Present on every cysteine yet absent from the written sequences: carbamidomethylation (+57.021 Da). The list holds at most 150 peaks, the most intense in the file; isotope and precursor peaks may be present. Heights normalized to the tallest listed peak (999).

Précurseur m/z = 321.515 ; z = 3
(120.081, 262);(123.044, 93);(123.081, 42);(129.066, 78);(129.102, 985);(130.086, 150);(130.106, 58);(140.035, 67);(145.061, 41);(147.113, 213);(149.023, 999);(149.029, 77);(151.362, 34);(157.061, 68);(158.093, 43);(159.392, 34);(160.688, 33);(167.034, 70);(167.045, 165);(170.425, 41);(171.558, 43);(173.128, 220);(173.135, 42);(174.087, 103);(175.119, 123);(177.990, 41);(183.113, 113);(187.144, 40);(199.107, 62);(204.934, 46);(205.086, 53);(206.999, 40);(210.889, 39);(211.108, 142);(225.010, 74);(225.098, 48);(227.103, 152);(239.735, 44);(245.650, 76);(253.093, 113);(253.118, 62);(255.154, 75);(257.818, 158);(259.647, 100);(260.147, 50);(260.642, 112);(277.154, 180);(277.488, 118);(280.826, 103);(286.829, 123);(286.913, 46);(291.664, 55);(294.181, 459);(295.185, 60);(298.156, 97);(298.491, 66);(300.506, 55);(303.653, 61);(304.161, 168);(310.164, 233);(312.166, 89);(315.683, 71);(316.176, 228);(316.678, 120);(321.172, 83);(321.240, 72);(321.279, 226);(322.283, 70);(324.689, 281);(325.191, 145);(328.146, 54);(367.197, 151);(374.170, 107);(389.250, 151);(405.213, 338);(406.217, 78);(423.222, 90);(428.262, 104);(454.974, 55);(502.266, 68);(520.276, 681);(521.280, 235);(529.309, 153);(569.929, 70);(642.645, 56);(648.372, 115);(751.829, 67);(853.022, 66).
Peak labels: 120.081 -> immonium F | 129.102 -> y1-H2O | 130.086 -> y1-NH3 | 130.106 -> y1-H2O iso1 | 147.113 -> y1 | 174.087 -> a2 | 260.642 -> y4++ | 277.154 -> y2-NH3 | 294.181 -> y2 | 295.185 -> y2 iso1 | 315.683 -> y5-H2O++ | 316.176 -> y5-NH3++ | 316.678 -> y5-NH3++ iso1 | 324.689 -> y5++ | 325.191 -> y5++ iso1 | 374.170 -> internal PEF | 405.213 -> y3-H2O | 406.217 -> y3-H2O iso1 | 423.222 -> y3 | 502.266 -> y4-H2O | 520.276 -> y4 | 521.280 -> y4 iso1 | 648.372 -> y5
Sequence: NSLKPEFK
Confidence: 99%
Not ruled out: -
Modifications: none; Formula: C44H71N11O13; Share of listed intensity explained: 44%; Bonds covered: 5 of 7; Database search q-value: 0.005; Precursor neutral mass: 961.523 Da; Residues the ladder does not order: N1-L3

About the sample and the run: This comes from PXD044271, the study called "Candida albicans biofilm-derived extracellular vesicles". organism=Candida albicans. Conditions of this sample: strain: SC5314; material: biofilm-derived extracellular vesicles; medium: RPMI 1640 with HEPES; time: 48 h biofilm growth. Protease used: trypsin. Source instrument: Q Exactive HF.